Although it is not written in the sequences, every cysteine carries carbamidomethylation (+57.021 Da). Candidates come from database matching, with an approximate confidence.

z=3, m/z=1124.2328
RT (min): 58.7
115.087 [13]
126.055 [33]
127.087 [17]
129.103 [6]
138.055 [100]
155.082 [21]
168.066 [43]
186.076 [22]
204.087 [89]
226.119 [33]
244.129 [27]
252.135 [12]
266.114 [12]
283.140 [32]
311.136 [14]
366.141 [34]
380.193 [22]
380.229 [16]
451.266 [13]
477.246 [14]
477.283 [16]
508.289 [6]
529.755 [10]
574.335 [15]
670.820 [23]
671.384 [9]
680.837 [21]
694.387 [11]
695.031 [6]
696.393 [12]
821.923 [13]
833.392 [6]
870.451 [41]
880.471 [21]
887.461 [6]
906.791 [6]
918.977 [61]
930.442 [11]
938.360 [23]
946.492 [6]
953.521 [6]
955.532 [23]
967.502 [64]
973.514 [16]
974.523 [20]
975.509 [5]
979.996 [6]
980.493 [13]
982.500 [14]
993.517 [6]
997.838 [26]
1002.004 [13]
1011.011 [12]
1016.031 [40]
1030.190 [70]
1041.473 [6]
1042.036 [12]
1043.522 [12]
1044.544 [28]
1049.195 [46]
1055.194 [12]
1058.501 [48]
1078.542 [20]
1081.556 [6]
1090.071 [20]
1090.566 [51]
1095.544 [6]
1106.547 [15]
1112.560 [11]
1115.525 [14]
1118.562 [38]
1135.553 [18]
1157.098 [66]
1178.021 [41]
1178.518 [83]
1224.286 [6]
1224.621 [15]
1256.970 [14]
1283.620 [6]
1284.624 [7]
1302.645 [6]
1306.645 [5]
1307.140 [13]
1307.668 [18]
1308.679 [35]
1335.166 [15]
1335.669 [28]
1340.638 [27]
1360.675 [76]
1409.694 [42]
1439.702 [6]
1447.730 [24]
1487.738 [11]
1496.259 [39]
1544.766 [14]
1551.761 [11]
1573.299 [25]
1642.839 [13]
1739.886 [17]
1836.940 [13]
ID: PQGPPPQGGNQPQGPPPPPGKPQGPPQQGGNRPQ, probability 99%
Precursor mass error: +1.5 ppm; Share of listed intensity explained: 50%; Protein's organism: Homo sapiens
Interpreted peaks: 244.129 -> y2 +PQ, 1078.542 -> y10, 1135.553 -> y11 +G, 1360.675 -> y13 +PQ, 680.837 -> y13^2, 1642.839 -> y16 +PGK, 821.923 -> y16^2, 1739.886 -> y17 +P, 870.451 -> y17^2, 1836.940 -> y18 +P, 918.977 -> y18^2, 967.502 -> y19^2 +P, 1016.031 -> y20^2 +P, 1044.544 -> y21^2 +G, 1157.098 -> y23^2 +PQ, 1306.645 -> y26^2 +GNQ, 1335.166 -> y27^2 +G, 1447.730 -> y29^2 +PQ, 1496.259 -> y30^2 +P, 1544.766 -> y31^2 +P, 1030.190 -> y31^3, 1573.299 -> y32^2 +G, 1049.195 -> y32^3, 226.119 -> b2 +PQ, 283.140 -> b3 +G, 380.193 -> b4 +P, 477.246 -> b5 +P, 930.442 -> b10, 1058.501 -> b11 +Q, 1283.620 -> b13 +PQ, 1340.638 -> b14 +G, 1118.562 -> b23^2, 1487.738 -> y30-NH3^2, 266.114 -> b3-NH3, 1041.473 -> b11-NH3, 252.135 -> GPP internal, 380.229 -> PPGK internal, 477.283 -> PPPGK internal, 508.289 -> PGKPQ internal, 574.335 -> PPPPGK internal, 1284.624 -> b13 isotope, 1307.140 -> y26^2 isotope, 1335.669 -> y27^2 isotope

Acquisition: The sample analysed here came from Homo sapiens. Conditions of this sample: material: stimulated saliva; extract: LysC and trypsin digest; method: nano-LC C18 reversed phase, Q Exactive HF, top12 DDA HCD. The data were collected using HCD fragmentation.